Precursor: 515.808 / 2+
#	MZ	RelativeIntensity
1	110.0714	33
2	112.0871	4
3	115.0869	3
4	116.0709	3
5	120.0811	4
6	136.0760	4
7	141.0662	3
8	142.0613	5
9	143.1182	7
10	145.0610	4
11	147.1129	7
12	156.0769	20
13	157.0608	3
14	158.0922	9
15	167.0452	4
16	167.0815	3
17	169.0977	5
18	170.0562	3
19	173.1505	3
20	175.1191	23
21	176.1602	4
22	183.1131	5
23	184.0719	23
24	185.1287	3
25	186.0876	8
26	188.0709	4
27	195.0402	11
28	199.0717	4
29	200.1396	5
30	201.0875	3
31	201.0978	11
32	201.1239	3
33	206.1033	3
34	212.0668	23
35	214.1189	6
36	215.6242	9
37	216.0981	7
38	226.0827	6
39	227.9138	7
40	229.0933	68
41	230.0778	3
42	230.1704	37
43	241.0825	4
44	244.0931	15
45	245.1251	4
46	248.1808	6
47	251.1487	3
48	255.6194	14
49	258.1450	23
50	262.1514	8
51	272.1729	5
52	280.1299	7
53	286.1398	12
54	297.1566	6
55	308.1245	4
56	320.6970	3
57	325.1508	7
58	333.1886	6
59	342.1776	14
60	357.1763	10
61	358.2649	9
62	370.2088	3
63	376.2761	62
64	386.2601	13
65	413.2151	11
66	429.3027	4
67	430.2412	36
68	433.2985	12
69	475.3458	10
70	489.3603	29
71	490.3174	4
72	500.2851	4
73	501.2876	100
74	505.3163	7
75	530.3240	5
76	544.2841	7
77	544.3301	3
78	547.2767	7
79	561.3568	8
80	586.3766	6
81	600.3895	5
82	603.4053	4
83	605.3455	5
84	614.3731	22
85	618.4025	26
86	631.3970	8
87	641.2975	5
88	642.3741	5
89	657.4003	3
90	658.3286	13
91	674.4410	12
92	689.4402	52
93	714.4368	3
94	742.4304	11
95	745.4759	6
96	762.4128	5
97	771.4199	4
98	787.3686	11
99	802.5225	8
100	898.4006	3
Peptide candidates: {"NNIAEIK[TMT6plex]": "98%"}
Formula: C42[13C]4H80N11[15N]O14
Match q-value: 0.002
Protein: Intermembrane lipid transfer protein VPS13C (VPS13C, Q709C8)
Protein positions: 1102-1108
Taxon: Homo sapiens
Fragment matches: a2 201.0978, b2-NH3 212.0668, b2 229.0933, tag ion 230.1704, b3-NH3 325.1508, b3 342.1776, y1-H2O 358.2649, y1 376.2761, b4 413.2151, y2 489.3603, y3-H2O 600.3895, y3 618.4025, y4 689.4402, y5 802.5225

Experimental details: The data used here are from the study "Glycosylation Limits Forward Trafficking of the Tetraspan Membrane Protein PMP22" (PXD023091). The sample analysed here came from Homo sapiens. The study asks how N-glycosylation and ER quality control factors limit plasma membrane trafficking of PMP22 and its Charcot-Marie-Tooth disease variants. Myc-tagged wild type, glycosylation-deficient N41Q and unstable L16P PMP22 were expressed in HEK293 cells and co-immunoprecipitated with anti-myc beads; interacting proteins were quantified by TMT 6-plex against mock (untagged) controls. Recorded for this sample: strain: HEK293; material: cell lysate; treatment: anti-myc co-immunoprecipitation (PMP22 bait); extract: anti-myc immunoprecipitate; method: TMT 6-plex, MudPIT LC-MS/MS. The digestion used trypsin. These are HCD spectra.